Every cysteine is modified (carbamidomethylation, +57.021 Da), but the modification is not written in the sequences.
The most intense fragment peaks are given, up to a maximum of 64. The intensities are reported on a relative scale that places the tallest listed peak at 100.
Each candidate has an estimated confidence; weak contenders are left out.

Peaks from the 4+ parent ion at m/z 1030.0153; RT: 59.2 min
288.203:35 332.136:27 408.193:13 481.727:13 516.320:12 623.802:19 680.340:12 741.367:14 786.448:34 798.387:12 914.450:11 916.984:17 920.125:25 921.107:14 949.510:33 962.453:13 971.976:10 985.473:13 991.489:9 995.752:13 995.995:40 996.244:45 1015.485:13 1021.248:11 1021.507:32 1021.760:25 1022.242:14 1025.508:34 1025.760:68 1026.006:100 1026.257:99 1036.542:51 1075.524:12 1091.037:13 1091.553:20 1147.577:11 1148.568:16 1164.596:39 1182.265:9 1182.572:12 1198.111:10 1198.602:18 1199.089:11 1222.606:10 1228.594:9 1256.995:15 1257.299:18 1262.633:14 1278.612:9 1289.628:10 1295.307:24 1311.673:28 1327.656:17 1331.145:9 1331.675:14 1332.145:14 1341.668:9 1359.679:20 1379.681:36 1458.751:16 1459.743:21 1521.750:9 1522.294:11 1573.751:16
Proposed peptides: {"HPDSHQLFIGNLPHEVDKSELKDFFQSYGNVVELR with a sodium ion in place of a proton (+21.982 Da); the site is not settled": 0.90}
Precursor neutral mass: 4116.032 Da
Fragment assignments: precursor-NH3^4 13C (1026.01), precursor-NH3^4 13C2 (1026.26), precursor-NH3^4 (1025.76), y9 (1036.54), y34^4 13C2 (996.24), y34^4 13C (996.00), y10 (1164.60), y23^2 (1379.68), y2 (288.20), y7 (786.45), precursor-H2O^4 (1025.51), y8 (949.51), y11 (1311.67), b3-H2O (332.14), y23^3 (920.13), y12 13C (1459.74), b12 (1359.68), b11^2 (623.80), y12 (1458.75), y13 (1573.75), y19^2 (1148.57), y21^2 (1262.63), y34^4 (995.75), b8^2 (481.73), b7^2 (408.19), b8 (962.45), y18^2 (1091.04), y4 (516.32), b12^2 (680.34), b9 (1075.52), y10-NH3 (1147.58), y20^2 (1198.11), b12-H2O (1341.67), y22^2 (1331.15), y26^2 (1521.75), b11-H2O (1228.59)

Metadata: Source organism: Homo sapiens. The proteins had been digested by trypsin. Instrument and fragmentation method: Q Exactive HF, HCD.